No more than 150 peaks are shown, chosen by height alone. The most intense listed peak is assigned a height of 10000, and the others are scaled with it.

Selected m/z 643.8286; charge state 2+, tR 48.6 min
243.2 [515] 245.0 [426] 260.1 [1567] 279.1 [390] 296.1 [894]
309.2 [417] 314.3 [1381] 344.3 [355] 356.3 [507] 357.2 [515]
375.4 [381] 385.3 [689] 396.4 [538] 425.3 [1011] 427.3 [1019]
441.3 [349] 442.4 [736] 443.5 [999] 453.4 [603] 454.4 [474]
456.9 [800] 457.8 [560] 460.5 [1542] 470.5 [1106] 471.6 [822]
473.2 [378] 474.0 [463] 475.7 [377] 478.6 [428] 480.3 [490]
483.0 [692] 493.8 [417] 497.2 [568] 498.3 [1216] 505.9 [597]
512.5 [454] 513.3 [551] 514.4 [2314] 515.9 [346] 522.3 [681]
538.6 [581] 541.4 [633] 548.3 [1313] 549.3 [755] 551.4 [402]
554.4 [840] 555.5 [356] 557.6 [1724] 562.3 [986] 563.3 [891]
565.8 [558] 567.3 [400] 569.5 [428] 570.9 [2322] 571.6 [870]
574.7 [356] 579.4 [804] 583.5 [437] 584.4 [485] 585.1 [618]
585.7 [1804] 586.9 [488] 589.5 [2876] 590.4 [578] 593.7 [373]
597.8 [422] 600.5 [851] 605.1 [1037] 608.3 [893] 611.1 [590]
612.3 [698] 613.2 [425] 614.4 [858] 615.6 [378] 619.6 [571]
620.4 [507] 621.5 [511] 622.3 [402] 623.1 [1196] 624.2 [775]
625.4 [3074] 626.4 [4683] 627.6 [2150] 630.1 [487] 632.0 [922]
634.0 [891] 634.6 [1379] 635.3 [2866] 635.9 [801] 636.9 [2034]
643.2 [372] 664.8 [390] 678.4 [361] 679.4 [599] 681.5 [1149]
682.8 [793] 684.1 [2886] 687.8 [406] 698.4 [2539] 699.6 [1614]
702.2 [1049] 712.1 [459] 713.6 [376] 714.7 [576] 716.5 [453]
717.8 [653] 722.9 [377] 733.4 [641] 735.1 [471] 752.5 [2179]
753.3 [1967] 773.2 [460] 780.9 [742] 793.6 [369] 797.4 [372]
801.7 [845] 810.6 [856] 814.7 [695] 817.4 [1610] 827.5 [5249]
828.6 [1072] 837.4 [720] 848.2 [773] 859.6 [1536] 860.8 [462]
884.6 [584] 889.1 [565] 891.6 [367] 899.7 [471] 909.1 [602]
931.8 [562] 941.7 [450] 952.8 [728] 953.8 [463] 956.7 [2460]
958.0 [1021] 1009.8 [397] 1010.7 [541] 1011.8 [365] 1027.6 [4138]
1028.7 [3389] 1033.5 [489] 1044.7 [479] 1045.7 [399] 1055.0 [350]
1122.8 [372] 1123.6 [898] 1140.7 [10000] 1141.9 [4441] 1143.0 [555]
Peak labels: 260.1 -> y2 +LQ, 460.5 -> y4 +EA, 589.5 -> y5 +E, 817.4 -> y7 +DL, 356.3 -> b3 +NKL, 470.5 -> b4 +N, 698.4 -> b6 +DL, 827.5 -> b7 +E, 956.7 -> b8 +E, 1027.6 -> b9 +A, 1140.7 -> b10 +L, 314.3 -> y3-NH3, 453.4 -> b4-NH3, 567.3 -> b5-H2O, 681.5 -> b6-NH3, 1123.6 -> b10-NH3, 590.4 -> y5 isotope, 828.6 -> b7 isotope, 1028.7 -> b9 isotope, 1141.9 -> b10 isotope
Candidate: NKLNDLEEALQ 99%
PTMs: none | Formula: C54H91N15O21 | Precursor mass error: -6.8 ppm | Share of listed intensity explained: 31% | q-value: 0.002 | From protein: Keratin, type II cytoskeletal 2 epidermal (KRT2, P35908) | Position in protein: 440-450 | Taxon: Homo sapiens | Measured neutral mass: 1285.643 Da | Order not shown by the fragments: N1-L3, D5-L6

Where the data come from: Sample: Homo sapiens. Proteins were proteolysed with trypsin. Tandem mass spectra were obtained on LTQ Orbitrap Velos by means of CID fragmentation. The fragment scans are low resolution (about ±0.5 m/z).